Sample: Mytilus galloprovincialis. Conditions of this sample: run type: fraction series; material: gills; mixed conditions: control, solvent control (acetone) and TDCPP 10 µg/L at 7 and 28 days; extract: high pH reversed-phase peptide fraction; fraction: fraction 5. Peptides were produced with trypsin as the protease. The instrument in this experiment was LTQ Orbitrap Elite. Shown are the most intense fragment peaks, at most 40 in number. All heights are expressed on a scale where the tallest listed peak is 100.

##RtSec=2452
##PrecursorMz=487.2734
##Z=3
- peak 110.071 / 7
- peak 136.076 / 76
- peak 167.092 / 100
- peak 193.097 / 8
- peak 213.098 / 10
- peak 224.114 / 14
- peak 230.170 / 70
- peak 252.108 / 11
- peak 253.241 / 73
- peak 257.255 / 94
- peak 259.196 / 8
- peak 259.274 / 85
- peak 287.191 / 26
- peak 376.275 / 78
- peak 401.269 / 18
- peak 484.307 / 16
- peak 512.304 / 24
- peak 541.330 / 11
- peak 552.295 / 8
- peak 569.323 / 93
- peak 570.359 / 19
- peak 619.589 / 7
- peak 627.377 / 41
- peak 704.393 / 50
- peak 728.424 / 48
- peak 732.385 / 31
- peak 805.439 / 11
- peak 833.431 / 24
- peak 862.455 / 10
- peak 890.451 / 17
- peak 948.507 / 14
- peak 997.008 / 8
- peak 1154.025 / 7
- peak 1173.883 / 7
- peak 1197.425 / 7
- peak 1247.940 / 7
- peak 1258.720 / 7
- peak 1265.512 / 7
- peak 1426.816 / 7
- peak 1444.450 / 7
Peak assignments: y1 +K(+229.16) = 376.275; y2 +H(+57.02) = 570.359; y3 +G = 627.377; y4 +T = 728.424; y6 +GY = 948.507; b1 +(+229.16)-G = 287.191; b3 +PQ = 512.304; b4 +G = 569.323; b5 +Y = 732.385; b6 +T = 833.431; b7 +G = 890.451; b4-NH3 = 552.295; a1 = 259.196; a3 = 484.307; a4 = 541.330; a5 = 704.393; a6 = 805.439; a7 = 862.455; internal GH(+57.02)-CO = 224.114; internal GH(+57.02) = 252.108; H immonium = 110.071; Y immonium = 136.076; intact tag = 230.170
Leading candidate: (+229.16)-GPQGYTGH(+57.02)K(+229.16) (fairly confident, 90%)
Modified residues: a TMT 6/10/11-plex tag on the N-terminus, carbamidomethylation on H8 and a TMT 6/10/11-plex tag on K9; Monoisotopic mass: 1458.7985 Da; Precursor error: -0.1 ppm; Matched intensity: 61%; Bonds covered: 7 of 8; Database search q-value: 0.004; Protein match: Uncharacterized protein (MGAL_10B003274, A0A8B6EZW5); Residues: 99-107; Order not shown by the fragments: P2-Q3